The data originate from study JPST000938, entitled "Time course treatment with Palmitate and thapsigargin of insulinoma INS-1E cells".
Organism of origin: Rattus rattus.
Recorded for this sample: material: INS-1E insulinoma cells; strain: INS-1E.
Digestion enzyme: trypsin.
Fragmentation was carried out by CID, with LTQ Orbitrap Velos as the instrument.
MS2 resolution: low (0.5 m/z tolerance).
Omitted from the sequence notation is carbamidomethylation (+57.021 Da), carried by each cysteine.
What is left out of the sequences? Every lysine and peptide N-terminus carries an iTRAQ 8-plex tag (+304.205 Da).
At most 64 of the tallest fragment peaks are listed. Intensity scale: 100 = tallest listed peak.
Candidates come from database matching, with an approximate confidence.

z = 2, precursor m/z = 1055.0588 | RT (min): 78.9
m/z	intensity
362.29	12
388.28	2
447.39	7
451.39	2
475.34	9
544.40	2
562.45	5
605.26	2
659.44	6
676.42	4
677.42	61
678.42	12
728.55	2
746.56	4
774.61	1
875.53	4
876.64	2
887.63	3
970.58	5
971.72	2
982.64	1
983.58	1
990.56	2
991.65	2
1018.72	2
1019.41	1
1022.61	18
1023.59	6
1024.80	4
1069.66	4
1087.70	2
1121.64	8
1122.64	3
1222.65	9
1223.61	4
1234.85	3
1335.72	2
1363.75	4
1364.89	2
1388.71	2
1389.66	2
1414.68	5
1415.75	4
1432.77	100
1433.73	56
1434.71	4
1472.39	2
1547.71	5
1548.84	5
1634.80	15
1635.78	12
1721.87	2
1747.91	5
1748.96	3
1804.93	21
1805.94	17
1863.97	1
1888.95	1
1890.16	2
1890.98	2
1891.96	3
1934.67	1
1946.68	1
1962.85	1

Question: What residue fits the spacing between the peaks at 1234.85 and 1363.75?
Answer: Difference 128.90, in line with glutamate (E) (residue mass 129.04).

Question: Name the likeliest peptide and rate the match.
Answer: GISDPLTVFEQTEAAAR - 0.99

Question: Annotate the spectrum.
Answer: b1 at 362.29, y4 at 388.28, a2 at 447.39, b2 at 475.34, b3-H2O at 544.40, b3 at 562.45, b4-H2O at 659.44, b4 at 677.42, b4 13C at 678.42, y8 at 875.53, y8 13C at 876.64, b6 at 887.63, b7-H2O at 970.58, b7-H2O 13C at 971.72, y9 at 1022.61, y9 13C at 1023.59, b8-H2O at 1069.66, b8 at 1087.70, y10 at 1121.64, y10 13C at 1122.64, y11 at 1222.65, y11 13C at 1223.61, b9 at 1234.85, b10 at 1363.75, b10 13C at 1364.89, y13-H2O at 1414.68, y13 at 1432.77, y13 13C at 1433.73, y14 at 1547.71, y14 13C at 1548.84, y15 at 1634.80, y15 13C at 1635.78, b13 at 1721.87, y16 at 1747.91, y16 13C at 1748.96, b15 at 1863.97

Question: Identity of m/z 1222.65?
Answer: The signal at m/z 1222.65 is annotated y11: the last 11 residues (TVFEQTEAAAR), charge 1+.

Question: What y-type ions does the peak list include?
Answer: y4, y8, y9, y10, y11, y13, y14, y15 and y16.

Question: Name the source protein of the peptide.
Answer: Alkyldihydroxyacetonephosphate synthase, peroxisomal (Agps, Q9EQR2, Rattus norvegicus), residues 573 to 589.